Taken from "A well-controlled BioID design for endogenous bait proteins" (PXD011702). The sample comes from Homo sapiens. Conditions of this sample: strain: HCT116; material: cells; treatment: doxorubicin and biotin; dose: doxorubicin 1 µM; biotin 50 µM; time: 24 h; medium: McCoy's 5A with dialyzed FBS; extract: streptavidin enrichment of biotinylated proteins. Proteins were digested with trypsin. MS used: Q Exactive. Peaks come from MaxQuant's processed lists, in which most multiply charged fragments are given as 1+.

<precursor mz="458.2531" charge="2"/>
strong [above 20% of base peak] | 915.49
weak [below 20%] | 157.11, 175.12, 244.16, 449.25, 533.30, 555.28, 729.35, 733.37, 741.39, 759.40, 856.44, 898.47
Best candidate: RPETAVSR
Estimated probability: 90%
PTMs: none | Molecular formula: C37H66N14O13 | Calculated monoisotopic mass: 914.4934 Da | Error: -1.9 ppm | Explained intensity: 78% | Cleavages seen: 4 of 7 | Protein's organism: Homo sapiens | Neutral mass: 914.492 Da | Residues the ladder does not order: P2-E3, T4-A5, V6-S7
Assigned peaks: 157.11 is y1-H2O, 175.12 is y1, 449.25 is p-H2O^2, 533.30 is y5, 555.28 is b5, 741.39 is b7, 759.40 is y7, 915.49 is p